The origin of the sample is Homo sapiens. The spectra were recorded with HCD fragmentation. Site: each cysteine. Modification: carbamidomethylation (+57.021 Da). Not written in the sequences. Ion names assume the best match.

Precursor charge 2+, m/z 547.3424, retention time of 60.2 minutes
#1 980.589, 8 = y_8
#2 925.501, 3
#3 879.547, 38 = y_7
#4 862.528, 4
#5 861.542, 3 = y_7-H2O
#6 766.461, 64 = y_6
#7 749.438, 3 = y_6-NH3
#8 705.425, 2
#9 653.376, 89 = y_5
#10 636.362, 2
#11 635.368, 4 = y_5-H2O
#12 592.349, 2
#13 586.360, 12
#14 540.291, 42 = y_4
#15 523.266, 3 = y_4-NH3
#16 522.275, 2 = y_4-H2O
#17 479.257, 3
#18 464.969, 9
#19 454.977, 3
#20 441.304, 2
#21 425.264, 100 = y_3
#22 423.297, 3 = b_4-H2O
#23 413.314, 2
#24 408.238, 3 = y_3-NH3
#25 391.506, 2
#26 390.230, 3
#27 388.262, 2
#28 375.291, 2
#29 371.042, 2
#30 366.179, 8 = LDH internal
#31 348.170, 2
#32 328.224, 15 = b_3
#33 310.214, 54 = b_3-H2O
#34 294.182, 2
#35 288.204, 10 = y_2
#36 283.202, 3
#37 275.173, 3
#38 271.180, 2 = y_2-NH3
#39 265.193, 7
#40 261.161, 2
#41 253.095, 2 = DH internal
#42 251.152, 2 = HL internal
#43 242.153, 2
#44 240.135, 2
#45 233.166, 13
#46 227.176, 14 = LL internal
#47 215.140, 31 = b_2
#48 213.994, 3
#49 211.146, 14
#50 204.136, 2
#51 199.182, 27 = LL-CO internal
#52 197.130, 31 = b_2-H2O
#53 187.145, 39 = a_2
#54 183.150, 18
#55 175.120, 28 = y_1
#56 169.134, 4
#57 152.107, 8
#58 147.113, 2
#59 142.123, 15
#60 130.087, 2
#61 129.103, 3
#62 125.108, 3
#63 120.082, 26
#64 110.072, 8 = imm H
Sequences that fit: {"LTLLLDHLR": "firm"}
PTMs: none; Molecular formula: C50H88N14O13; Bond coverage: 8 of 8; Organism: Homo sapiens; Observed mass: 1092.670 Da